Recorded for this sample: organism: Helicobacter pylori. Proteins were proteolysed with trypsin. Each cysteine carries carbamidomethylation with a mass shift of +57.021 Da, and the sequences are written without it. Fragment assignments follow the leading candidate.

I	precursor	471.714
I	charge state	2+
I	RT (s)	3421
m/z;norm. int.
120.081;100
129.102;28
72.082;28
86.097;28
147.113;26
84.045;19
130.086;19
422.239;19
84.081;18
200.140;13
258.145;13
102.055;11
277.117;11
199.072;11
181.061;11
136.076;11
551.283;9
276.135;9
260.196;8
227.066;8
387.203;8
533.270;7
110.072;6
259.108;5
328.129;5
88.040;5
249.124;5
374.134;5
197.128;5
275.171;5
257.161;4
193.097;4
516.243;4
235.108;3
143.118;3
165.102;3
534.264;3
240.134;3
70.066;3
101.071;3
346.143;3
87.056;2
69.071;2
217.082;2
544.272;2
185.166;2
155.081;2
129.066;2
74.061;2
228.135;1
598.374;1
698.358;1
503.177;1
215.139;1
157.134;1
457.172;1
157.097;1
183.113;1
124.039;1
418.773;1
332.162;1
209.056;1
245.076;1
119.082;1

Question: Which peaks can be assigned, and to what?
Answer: y1 (147.113) | y2 (275.171) | y3 (422.239) | y4 (551.283) | b2 (245.076) | y1-H2O (129.102) | y1-NH3 (130.086) | y2-H2O (257.161) | y2-NH3 (258.145) | y4-H2O (533.270) | b2-H2O (227.066) | b3-H2O (374.134) | b4-H2O (503.177) | a1 (102.055) | a2 (217.082) | internal FE-CO (249.124) | internal FE-H2O (259.108) | internal FQ (276.135) | internal FE (277.117) | immonium E-H2O (84.045) | immonium K-NH3 (84.081) | immonium D (88.040) | immonium Q (101.071) | immonium F (120.081)

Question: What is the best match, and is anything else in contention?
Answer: EDFEFQK
Match confidence: very high, 99%

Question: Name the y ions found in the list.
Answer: y1, y2, y3 and y4.